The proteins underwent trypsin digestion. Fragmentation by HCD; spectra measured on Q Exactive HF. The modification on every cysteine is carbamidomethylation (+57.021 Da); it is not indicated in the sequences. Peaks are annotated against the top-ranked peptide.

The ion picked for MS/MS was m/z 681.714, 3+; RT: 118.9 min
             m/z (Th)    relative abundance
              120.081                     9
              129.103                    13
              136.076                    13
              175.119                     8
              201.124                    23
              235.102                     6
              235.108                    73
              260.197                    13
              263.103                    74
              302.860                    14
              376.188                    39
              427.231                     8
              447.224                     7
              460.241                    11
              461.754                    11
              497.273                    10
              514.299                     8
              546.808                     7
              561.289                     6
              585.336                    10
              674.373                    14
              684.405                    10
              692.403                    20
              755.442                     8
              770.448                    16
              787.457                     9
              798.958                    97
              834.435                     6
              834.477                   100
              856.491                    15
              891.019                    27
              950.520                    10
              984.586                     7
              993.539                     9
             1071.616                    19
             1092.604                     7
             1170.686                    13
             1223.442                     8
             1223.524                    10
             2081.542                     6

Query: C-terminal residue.
Arginine (R).

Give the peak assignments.
* 834.477 = y18^2
* 798.958 = y17^2
* 263.103 = b2
* 235.108 = a2
* 376.188 = b3
* 891.019 = y19^2
* 692.403 = y14^2
* 1071.616 = y10
* 770.448 = y16^2
* 856.491 = y8
* 1170.686 = y11
* 585.336 = y5
* 684.405 = y6
* 497.273 = y4-17
* 120.081 = imm. F
* 755.442 = y7
* 514.299 = y4
* 175.119 = y1
* 447.224 = b4
* 984.586 = y9

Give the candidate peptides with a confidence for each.
DFLAGGVAAAVSKTAVAPIER (prob. 0.99)

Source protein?
ADP/ATP translocase 1 (SLC25A4, P12235), residues 11 to 31.